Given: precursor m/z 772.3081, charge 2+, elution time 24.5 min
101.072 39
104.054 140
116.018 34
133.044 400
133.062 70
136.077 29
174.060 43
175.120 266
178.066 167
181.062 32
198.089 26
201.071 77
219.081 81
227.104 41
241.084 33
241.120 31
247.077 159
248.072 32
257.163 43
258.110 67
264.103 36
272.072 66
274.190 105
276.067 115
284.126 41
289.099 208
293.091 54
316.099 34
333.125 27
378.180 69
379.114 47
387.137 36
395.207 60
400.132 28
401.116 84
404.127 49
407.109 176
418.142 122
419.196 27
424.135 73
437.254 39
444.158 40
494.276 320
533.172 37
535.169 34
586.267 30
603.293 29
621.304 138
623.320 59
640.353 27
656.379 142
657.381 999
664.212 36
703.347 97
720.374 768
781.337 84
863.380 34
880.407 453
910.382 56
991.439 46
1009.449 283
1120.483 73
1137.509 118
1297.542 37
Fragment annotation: 720.37 = y6, 880.41 = y7, 133.04 = C(cam) immonium, 494.28 = y4, 1009.45 = y8, 289.10 = int. C[Carbamidomethyl]Q, 407.11 = b3, 247.08 = b2, 104.05 = M immonium, 418.14 = int. C[Carbamidomethyl]QE, 1137.51 = y9, 276.07 = int. DC[Carbamidomethyl], 274.19 = y2, 703.35 = y6-NH3, 219.08 = a2, 1120.48 = y9-NH3, 258.11 = int. QE, 623.32 = y5, 404.13 = int. DC[Carbamidomethyl]Q, 379.11 = a3, 991.44 = y8-H2O, 257.16 = y2-NH3, 227.10 = int. PE, 284.13 = int. PEG, 444.16 = int. C[Carbamidomethyl]PEG, 437.25 = y3, 101.07 = Q immonium, 1297.54 = y10, 533.17 = int. DC[Carbamidomethyl]QE, 664.21 = b5, 387.14 = int. EC[Carbamidomethyl]P, 863.38 = y7-NH3, 535.17 = b4, 248.07 = int. DC[Carbamidomethyl]-CO, 136.08 = Y immonium, 603.29 = int. PEGYR, 400.13 = int. C[Carbamidomethyl]QE-H2O
Likeliest peptide: MDC[Carbamidomethyl]QEC[Carbamidomethyl]PEGYRV - 0.99
Modifications: carbamidomethylation on C3 and carbamidomethylation on C6; Theoretical neutral mass: 1542.5901 Da; Error: +7.5 ppm; Explained intensity: 62%; Organism: Homo sapiens; Measured neutral mass: 1542.602 Da; Residues the ladder does not order: M1-D2, R11-V12

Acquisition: Organism(s): Homo sapiens. Conditions of this sample: clinical group: histologically normal; time: adult; material: monocytes; extract: basic reversed-phase peptide fractionation; method: basic reversed-phase fractionation, LTQ Orbitrap Velos; fraction: 07. Fragmentation was done with HCD.